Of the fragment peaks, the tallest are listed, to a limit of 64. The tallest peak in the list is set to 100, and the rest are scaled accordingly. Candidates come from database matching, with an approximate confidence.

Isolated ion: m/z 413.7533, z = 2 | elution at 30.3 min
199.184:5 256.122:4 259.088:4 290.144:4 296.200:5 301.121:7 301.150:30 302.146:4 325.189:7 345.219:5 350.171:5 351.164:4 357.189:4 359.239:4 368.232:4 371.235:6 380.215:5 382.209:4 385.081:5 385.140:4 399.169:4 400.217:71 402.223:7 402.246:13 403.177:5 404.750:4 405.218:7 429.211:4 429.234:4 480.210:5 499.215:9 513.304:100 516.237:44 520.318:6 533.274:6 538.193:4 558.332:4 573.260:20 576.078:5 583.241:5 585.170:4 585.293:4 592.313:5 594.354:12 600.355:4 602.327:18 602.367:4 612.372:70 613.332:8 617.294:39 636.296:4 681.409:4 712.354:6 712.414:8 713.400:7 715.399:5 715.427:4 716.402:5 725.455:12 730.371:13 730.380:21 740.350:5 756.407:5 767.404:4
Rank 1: TLVLVD[-18.0106]GK
Certainty: fairly high, 85%
Chemical formula: C38H67N9O11
Calculated monoisotopic mass: 825.4960 Da
Backbone bonds with an ion: 5 of 7
Taxon: Caulobacter vibrioides
Stretches of unproven order: D6-K8
Fragment annotation:
  296.200 b3-H2O
  301.150 y3
  382.209 y4-H2O
  400.217 y4
  404.750 parent-H2O++
  513.304 y5
  612.372 y6
  725.455 y7

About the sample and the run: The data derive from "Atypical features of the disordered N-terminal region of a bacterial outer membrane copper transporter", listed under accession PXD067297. The specimen is from Caulobacter vibrioides NA1000. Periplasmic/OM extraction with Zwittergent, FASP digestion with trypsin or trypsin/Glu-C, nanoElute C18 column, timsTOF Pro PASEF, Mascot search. The sample: strain: NA1000; medium: PYE. The protein sample was treated with trypsin for digestion. Instrument of acquisition: timsTOF Pro.